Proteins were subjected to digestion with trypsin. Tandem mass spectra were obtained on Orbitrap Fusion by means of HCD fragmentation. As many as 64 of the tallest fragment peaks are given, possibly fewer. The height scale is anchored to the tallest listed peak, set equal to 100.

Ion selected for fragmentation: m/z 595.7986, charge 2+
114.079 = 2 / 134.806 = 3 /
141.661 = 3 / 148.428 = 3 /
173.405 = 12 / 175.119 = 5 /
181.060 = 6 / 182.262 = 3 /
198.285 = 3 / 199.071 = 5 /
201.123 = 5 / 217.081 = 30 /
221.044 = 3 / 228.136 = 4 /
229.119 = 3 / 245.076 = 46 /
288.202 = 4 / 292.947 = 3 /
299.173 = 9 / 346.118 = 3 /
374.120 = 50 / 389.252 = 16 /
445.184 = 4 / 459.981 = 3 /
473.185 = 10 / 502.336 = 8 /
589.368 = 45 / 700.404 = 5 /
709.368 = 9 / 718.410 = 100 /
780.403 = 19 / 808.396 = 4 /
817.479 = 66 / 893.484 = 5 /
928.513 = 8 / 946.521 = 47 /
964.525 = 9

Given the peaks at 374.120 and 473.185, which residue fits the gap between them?
The residue mass of valine (V) is 99.068, which matches the gap of 99.065.

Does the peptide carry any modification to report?
Modifications to report: none.

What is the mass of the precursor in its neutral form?
A neutral mass of 1189.583 Da follows from (m/z − 1.00728) × 2.

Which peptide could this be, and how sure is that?
DEEVESLTLR - 0.99

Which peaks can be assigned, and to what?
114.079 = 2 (n/a) / 134.806 = 3 (n/a) /
141.661 = 3 (n/a) / 148.428 = 3 (n/a) /
173.405 = 12 (n/a) / 175.119 = 5 (y(1)) /
181.060 = 6 (n/a) / 182.262 = 3 (n/a) /
198.285 = 3 (n/a) / 199.071 = 5 (n/a) /
201.123 = 5 (SL internal) / 217.081 = 30 (a(2)) /
221.044 = 3 (n/a) / 228.136 = 4 (n/a) /
229.119 = 3 (EV internal) / 245.076 = 46 (b(2)) /
288.202 = 4 (y(2)) / 292.947 = 3 (n/a) /
299.173 = 9 (n/a) / 346.118 = 3 (n/a) /
374.120 = 50 (b(3)) / 389.252 = 16 (y(3)) /
445.184 = 4 (n/a) / 459.981 = 3 (n/a) /
473.185 = 10 (b(4)) / 502.336 = 8 (y(4)) /
589.368 = 45 (y(5)) / 700.404 = 5 (y(6)-H2O) /
709.368 = 9 (n/a) / 718.410 = 100 (y(6)) /
780.403 = 19 (n/a) / 808.396 = 4 (n/a) /
817.479 = 66 (y(7)) / 893.484 = 5 (n/a) /
928.513 = 8 (y(8)-H2O) / 946.521 = 47 (y(8)) /
964.525 = 9 (n/a)

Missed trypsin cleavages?
Count: 0.

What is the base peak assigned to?
The peak at m/z 718.410 is assigned to y(6), which represents the last 6 residues (ESLTLR), charge 1+.

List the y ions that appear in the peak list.
y1, y2, y3, y4, y5, y6, y7 and y8.

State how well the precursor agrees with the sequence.
Calculated m/z: 595.7986; error: 0.0 ppm.